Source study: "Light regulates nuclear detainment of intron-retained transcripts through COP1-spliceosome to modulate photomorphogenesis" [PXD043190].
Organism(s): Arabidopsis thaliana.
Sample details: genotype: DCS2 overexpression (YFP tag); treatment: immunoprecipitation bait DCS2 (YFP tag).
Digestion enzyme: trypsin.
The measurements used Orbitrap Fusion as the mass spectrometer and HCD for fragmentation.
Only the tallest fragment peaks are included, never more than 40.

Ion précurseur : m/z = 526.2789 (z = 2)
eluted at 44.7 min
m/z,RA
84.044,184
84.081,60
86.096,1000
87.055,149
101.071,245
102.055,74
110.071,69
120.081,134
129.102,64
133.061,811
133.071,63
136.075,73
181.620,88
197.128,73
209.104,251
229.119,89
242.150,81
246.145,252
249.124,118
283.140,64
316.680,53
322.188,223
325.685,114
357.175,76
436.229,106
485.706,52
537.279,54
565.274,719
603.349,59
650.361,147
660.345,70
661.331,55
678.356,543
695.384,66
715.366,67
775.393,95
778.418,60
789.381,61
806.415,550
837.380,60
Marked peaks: 84.044 Imm-E-H2O | 86.096 Imm-L/I | 87.055 Imm-N | 101.071 Imm-Q | 102.055 Imm-E | 110.071 Imm-H | 133.061 y1+ | 209.104 b2+ | 229.119 y2-NH3+ | 242.150 IQ internal | 246.145 y2+ | 283.140 b5++ | 322.188 b3+ | 357.175 y3-NH3+ | 436.229 b4+ | 537.279 a5+ | 565.274 b5+ | 650.361 a6+ | 660.345 b6-H2O+ | 661.331 b6-NH3+ | 678.356 b6+ | 778.418 a7+ | 806.415 b7+
Candidates, best first:
1) AHLNEIQIN (confidence 99%)
Molecular formula: C45H74N14O15; Calculated mass: 1050.5458 Da; Intensity explained: 82%; Cleavages seen: 7 of 8; Termini: one end was not made by the enzyme; Residues whose order the peaks leave open: A1-H2